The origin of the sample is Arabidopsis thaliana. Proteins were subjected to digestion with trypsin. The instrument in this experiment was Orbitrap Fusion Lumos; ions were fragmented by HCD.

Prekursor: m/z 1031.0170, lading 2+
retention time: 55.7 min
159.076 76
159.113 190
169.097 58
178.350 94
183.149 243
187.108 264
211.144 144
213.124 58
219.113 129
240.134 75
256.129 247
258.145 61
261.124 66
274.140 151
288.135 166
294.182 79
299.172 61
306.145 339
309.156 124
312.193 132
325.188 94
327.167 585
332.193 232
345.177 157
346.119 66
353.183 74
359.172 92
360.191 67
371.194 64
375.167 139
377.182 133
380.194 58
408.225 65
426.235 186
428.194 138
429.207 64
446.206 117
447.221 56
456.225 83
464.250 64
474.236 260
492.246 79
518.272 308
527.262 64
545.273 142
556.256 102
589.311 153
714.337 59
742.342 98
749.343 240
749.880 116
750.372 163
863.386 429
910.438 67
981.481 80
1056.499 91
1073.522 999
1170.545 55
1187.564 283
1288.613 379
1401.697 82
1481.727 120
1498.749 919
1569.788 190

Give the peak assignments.
332.19 y3+, 518.27 y4+, 589.31 y5+, 749.34 y6+, 863.39 y7+, 1073.52 y9+, 1187.56 y10+, 1288.61 y11+, 1401.70 y12+, 1498.75 y13+, 749.88 y13++, 1569.79 y14+, 187.11 b2+, 274.14 b3+, 345.18 b4+, 492.25 b5+, 258.15 y2-NH3+, 1056.50 y9-NH3+, 1170.55 y10-NH3+, 1481.73 y13-NH3+, 169.10 b2-H2O+, 256.13 b3-H2O+, 327.17 b4-H2O+, 474.24 b5-H2O+, 545.27 b6-H2O+, 159.11 a2+, 464.25 a5+, 159.08 int SA, 183.15 int PI-CO, 211.14 int PI, 219.11 int AF, 288.14 int SAF-H2O, 294.18 int PIT-H2O, 306.15 int SAF, 312.19 int PIT, 325.19 int NPI, 346.12 int NC(cam)A, 377.18 int SAFA, 426.24 int PITN, 556.26 int PINC(cam)A

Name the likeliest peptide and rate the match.
SVSAFAPITNPINC(cam)AWGQK
Chance of being right: 99%

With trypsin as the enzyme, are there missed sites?
Missed cleavages: none.

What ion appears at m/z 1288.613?
m/z 1288.613 is due to y11+, that is, the last 11 residues (TNPINCAWGQK), charge 1+.

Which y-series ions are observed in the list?
y3, y4, y5, y6, y7, y9, y10, y11, y12, y13 and y14.

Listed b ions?
b2, b3, b4 and b5.